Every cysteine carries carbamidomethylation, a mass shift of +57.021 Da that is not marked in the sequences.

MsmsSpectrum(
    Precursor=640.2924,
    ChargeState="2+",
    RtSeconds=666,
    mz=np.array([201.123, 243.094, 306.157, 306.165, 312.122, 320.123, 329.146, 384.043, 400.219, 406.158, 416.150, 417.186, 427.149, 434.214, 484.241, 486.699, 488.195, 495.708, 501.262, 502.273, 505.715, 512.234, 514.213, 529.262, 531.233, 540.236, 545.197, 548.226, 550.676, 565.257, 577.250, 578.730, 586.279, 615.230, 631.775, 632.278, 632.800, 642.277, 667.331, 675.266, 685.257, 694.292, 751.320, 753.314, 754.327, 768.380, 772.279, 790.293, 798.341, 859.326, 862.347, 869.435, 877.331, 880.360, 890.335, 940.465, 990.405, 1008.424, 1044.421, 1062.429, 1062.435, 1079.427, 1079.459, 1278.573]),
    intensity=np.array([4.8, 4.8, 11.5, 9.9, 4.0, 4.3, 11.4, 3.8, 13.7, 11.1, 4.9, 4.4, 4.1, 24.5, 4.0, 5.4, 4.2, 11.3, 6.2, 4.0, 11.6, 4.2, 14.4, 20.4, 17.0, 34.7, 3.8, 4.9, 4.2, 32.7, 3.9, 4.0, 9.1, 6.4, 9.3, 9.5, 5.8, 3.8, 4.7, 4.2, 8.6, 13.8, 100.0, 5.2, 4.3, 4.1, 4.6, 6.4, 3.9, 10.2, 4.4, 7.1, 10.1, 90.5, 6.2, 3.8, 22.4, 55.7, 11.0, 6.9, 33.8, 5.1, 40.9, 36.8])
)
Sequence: SIAQEGEMQMR
P(correct): 99%
Lower-ranked matches: none found
Molecular formula: C50H86N16O19S2 | Monoisotopic mass: 1278.5697 Da | Error: +0.5 ppm | Share of listed intensity explained: 69% | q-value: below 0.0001 | Source protein: Phosphate metabolism protein 7 (PHM7, Q12252) | Protein positions: 194-204
Fragment assignments: b2 = 201.123, y2 = 306.157, internal AQE = 329.146, b4 = 400.219, y3-NH3 = 417.186, y3 = 434.214, y8-H2O++ = 495.708, a5 = 501.262, b5-NH3 = 512.234, b5 = 529.262, y9-H2O++ = 531.233, y9++ = 540.236, y4-NH3 = 548.226, y4 = 565.257, b6 = 586.279, precursor-NH3++ = 631.775, precursor-NH3++ M+1 = 632.278, y5 = 694.292, y6 = 751.320, y7-H2O = 862.347, y7 = 880.360, y8-H2O = 990.405, y8 = 1008.424, y9-NH3 = 1062.435, y9 = 1079.459

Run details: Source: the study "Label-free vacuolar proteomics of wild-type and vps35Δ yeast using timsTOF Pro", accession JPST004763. Sample from Saccharomyces cerevisiae. Conditions of this sample: strain: BY4741; material: isolated vacuoles; genotype: vps35 deletion; time: stationary phase. The protease here was trypsin. Measurements were performed with timsTOF Pro as the instrument.